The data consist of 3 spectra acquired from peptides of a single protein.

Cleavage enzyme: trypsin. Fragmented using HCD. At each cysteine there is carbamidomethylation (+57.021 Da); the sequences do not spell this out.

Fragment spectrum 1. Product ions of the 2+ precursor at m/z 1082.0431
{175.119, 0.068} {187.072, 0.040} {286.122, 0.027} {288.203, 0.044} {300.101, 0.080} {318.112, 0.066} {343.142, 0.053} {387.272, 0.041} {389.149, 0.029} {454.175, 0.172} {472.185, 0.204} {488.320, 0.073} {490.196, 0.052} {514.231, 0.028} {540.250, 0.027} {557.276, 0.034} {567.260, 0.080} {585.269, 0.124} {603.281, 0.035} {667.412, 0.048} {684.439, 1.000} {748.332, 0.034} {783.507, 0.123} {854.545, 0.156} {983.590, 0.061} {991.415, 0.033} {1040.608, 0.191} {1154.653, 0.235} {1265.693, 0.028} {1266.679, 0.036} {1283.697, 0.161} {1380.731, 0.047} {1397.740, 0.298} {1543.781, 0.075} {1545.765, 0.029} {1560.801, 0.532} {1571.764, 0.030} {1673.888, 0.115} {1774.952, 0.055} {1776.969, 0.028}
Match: EGMATIYNENGEAVPVTVLR (confidence 99%)
Matched peaks:
{175.119, 0.068} [y1] {187.072, 0.040} [b2] {286.122, 0.027} [?] {288.203, 0.044} [y2] {300.101, 0.080} [b3-H2O] {318.112, 0.066} [b3] {343.142, 0.053} [?] {387.272, 0.041} [y3] {389.149, 0.029} [b4] {454.175, 0.172} [?] {472.185, 0.204} [b5-H2O] {488.320, 0.073} [y4] {490.196, 0.052} [b5] {514.231, 0.028} [?] {540.250, 0.027} [?] {557.276, 0.034} [?] {567.260, 0.080} [?] {585.269, 0.124} [b6-H2O] {603.281, 0.035} [b6] {667.412, 0.048} [y6-NH3] {684.439, 1.000} [y6] {748.332, 0.034} [b7-H2O] {783.507, 0.123} [y7] {854.545, 0.156} [y8] {983.590, 0.061} [y9] {991.415, 0.033} [b9-H2O] {1040.608, 0.191} [y10] {1154.653, 0.235} [y11] {1265.693, 0.028} [y12-H2O] {1266.679, 0.036} [y12-NH3] {1283.697, 0.161} [y12] {1380.731, 0.047} [?] {1397.740, 0.298} [y13] {1543.781, 0.075} [y14-NH3] {1545.765, 0.029} [?] {1560.801, 0.532} [y14] {1571.764, 0.030} [?] {1673.888, 0.115} [y15] {1774.952, 0.055} [?] {1776.969, 0.028} [?]

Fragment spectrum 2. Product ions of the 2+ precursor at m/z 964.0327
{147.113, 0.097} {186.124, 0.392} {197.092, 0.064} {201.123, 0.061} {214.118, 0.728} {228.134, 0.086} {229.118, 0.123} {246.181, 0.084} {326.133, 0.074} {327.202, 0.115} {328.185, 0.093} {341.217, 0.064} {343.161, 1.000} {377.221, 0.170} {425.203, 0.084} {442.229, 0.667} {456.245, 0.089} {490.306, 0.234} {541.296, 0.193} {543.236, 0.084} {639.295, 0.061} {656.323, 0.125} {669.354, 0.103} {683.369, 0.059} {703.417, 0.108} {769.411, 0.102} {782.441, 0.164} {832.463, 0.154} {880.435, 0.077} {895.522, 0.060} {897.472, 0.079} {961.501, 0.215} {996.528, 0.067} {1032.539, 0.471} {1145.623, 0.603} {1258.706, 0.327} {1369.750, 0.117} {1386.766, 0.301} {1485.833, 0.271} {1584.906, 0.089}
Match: NVEVVQIIAEENVLMVK (confidence 99%)
Matched peaks:
{147.113, 0.097} [y1] {186.124, 0.392} [a2] {197.092, 0.064} [b2-NH3] {201.123, 0.061} [internal VE-CO] {214.118, 0.728} [b2] {228.134, 0.086} [internal VQ] {229.118, 0.123} [internal VE] {246.181, 0.084} [y2] {326.133, 0.074} [b3-NH3] {327.202, 0.115} [internal VVQ] {328.185, 0.093} [internal VEV] {341.217, 0.064} [internal VQI] {343.161, 1.000} [b3] {377.221, 0.170} [y3] {425.203, 0.084} [b4-NH3] {442.229, 0.667} [b4] {456.245, 0.089} [internal EVVQ] {490.306, 0.234} [y4] {541.296, 0.193} [b5] {543.236, 0.084} [?] {639.295, 0.061} [?] {656.323, 0.125} [?] {669.354, 0.103} [b6] {683.369, 0.059} [?] {703.417, 0.108} [y6] {769.411, 0.102} [?] {782.441, 0.164} [b7] {832.463, 0.154} [y7] {880.435, 0.077} [?] {895.522, 0.060} [b8] {897.472, 0.079} [?] {961.501, 0.215} [y8] {996.528, 0.067} [?] {1032.539, 0.471} [y9] {1145.623, 0.603} [y10] {1258.706, 0.327} [y11] {1369.750, 0.117} [y12-NH3] {1386.766, 0.301} [y12] {1485.833, 0.271} [y13] {1584.906, 0.089} [y14]

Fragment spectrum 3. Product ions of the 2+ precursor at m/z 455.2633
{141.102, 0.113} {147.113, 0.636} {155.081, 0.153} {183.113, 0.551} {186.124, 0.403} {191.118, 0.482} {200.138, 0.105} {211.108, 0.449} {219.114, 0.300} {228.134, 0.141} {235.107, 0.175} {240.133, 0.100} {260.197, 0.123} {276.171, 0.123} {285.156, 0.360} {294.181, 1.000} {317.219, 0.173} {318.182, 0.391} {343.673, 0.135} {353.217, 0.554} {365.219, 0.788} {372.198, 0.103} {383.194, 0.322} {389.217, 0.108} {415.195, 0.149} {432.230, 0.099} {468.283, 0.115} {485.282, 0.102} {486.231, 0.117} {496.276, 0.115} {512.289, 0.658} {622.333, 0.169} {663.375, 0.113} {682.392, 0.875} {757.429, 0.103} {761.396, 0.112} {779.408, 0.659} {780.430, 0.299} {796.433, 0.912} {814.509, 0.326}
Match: LNGLFAFK (confidence 99%)
Matched peaks:
{141.102, 0.113} [?] {147.113, 0.636} [y1] {155.081, 0.153} [?] {183.113, 0.551} [?] {186.124, 0.403} [?] {191.118, 0.482} [internal FA-CO] {200.138, 0.105} [a2] {211.108, 0.449} [b2-NH3] {219.114, 0.300} [internal FA] {228.134, 0.141} [b2] {235.107, 0.175} [?] {240.133, 0.100} [?] {260.197, 0.123} [?] {276.171, 0.123} [y2-H2O] {285.156, 0.360} [b3] {294.181, 1.000} [y2] {317.219, 0.173} [?] {318.182, 0.391} [internal GLF] {343.673, 0.135} [?] {353.217, 0.554} [?] {365.219, 0.788} [y3] {372.198, 0.103} [?] {383.194, 0.322} [?] {389.217, 0.108} [internal GLFA] {415.195, 0.149} [?] {432.230, 0.099} [?] {468.283, 0.115} [?] {485.282, 0.102} [?] {486.231, 0.117} [?] {496.276, 0.115} [?] {512.289, 0.658} [y4] {622.333, 0.169} [?] {663.375, 0.113} [?] {682.392, 0.875} [y6] {757.429, 0.103} [?] {761.396, 0.112} [?] {779.408, 0.659} [y7-NH3] {780.430, 0.299} [?] {796.433, 0.912} [y7] {814.509, 0.326} [?]

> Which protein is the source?
Large ribosomal subunit protein uL3 (rplC, Q6MJ15, Bdellovibrio bacteriovorus).

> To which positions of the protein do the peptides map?
LNGLFAFK (15-22), EGMATIYNENGEAVPVTVLR (23-42), NVEVVQIIAEENVLMVK (188-204).

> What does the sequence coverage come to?
The peptides cover 45 of the 220 residues, i.e. 20%.